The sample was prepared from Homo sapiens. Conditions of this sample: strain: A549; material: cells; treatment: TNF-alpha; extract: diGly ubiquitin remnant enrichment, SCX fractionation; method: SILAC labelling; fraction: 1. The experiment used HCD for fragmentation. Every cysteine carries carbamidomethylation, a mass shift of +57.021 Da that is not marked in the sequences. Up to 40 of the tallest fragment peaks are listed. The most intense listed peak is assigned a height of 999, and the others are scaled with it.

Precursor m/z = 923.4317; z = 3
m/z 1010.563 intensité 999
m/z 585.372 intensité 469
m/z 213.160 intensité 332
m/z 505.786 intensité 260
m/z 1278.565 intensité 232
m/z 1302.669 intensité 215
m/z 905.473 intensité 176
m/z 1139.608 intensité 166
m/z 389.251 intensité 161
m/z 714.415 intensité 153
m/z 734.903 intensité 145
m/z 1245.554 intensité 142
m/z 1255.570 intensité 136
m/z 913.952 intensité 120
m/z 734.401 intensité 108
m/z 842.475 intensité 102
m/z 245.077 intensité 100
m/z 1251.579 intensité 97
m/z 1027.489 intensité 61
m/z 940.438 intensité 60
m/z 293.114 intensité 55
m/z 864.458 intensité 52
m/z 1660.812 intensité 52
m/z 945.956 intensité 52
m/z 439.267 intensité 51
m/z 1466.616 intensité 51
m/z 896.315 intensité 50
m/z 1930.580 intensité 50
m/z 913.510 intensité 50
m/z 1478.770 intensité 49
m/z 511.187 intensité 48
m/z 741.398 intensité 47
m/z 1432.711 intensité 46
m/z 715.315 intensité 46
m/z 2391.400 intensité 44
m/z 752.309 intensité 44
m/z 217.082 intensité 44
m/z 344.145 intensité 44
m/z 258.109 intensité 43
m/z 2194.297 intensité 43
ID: IVEDEEYETTQEYEPAQ[+0.9840]EPVKKL (prob. 60%)
Assignments: b2 213.160; y9^2 505.786; b6 715.315; y7 842.475; y8 913.510; y16^2 945.956; y9 1010.563; y17^2 1027.489; y10 1139.608; y21^2 1278.565; y11 1302.669; b12 1466.616; y14 1660.812